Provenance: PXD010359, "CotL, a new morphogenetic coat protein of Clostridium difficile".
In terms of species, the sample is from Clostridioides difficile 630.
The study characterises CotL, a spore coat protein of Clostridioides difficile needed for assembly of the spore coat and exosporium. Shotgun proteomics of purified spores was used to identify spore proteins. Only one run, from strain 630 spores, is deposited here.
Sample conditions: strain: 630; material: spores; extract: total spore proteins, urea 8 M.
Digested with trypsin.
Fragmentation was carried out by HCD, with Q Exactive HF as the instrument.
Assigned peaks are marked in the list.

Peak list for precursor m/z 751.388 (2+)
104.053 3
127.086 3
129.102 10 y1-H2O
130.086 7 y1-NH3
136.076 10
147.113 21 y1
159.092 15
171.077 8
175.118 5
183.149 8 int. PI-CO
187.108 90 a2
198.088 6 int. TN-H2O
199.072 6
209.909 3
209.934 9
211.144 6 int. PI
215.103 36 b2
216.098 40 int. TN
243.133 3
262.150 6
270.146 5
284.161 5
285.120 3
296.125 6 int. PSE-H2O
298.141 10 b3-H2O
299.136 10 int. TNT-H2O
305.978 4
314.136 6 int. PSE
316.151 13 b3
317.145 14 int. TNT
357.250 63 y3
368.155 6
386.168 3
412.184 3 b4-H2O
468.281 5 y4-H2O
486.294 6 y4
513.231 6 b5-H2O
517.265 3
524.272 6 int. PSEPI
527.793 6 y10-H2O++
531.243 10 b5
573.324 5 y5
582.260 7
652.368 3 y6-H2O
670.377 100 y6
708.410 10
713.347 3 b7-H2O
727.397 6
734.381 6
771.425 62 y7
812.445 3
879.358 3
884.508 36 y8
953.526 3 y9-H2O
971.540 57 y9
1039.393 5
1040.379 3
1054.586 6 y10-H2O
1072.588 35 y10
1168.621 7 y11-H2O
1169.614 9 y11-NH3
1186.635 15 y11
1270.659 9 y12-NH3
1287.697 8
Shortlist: {"DVTNTSLTPSEPIK": 0.99}
Theoretical neutral mass: 1500.7672 Da
Explained intensity: 83%
Bond coverage: 11 of 13
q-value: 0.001
From protein: Pyruvate:ferredoxin oxidoreductase (pfo, Q183B6)
Protein's organism: Clostridioides difficile
Measured neutral mass: 1500.761 Da
Specificity: one end was not made by the enzyme